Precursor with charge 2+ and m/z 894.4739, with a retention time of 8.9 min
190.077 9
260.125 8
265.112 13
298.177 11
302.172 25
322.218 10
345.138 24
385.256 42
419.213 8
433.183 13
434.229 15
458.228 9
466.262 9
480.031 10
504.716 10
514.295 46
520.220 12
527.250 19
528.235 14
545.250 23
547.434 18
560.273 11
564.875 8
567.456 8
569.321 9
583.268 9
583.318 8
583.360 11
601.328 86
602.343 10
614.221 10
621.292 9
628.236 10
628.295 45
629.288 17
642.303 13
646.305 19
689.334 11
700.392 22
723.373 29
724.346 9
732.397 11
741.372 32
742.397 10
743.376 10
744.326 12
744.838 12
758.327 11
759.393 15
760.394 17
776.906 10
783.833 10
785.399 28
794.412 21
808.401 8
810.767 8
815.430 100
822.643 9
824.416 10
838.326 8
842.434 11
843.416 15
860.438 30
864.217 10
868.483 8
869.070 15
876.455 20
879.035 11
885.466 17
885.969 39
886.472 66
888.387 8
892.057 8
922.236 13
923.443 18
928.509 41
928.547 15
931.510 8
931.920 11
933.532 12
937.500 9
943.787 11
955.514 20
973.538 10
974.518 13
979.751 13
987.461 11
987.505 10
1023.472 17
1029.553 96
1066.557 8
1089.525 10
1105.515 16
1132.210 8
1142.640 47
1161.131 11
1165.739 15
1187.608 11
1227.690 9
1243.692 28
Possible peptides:
1. SLTDQTLTIDVSEPLR | almost certain
Modified residues: none | Mass error: +1.1 ppm | Matched intensity: 57% | Bonds covered: 11 of 15 | Organism: Chaetomium globosum | Neutral mass: 1786.933 Da
Fragment assignments:
mz,ion
302.172,b3
345.138,TDQ internal
385.256,y3
458.228,LTDQ internal
514.295,y4
527.250,b5-18
528.235,b5-17
545.250,b5
583.318,y5-18
601.328,y5
628.295,b6-18
629.288,b6-17
646.305,b6
700.392,y6
741.372,b7-18
759.393,b7
785.399,y14-18^2+
794.412,y14^2+
815.430,y7
842.434,b8-18
843.416,b8-17
860.438,b8
885.466,precursor-18^2+
885.969,precursor-17^2+
886.472,precursor-17^2+ 13C
928.509,y8
955.514,b9-18
973.538,b9
1029.553,y9
1142.640,y10
1187.608,b11
1243.692,y11

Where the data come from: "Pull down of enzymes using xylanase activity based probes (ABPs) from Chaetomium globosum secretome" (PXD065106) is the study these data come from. This one is from Chaetomium globosum. Recorded for this sample: material: secretome; medium: Mandels medium with 10 g/L arabinoxylan; extract: streptavidin bead pull-down, tryptic digest. For digestion, trypsin was used. The peptides were measured on timsTOF HT.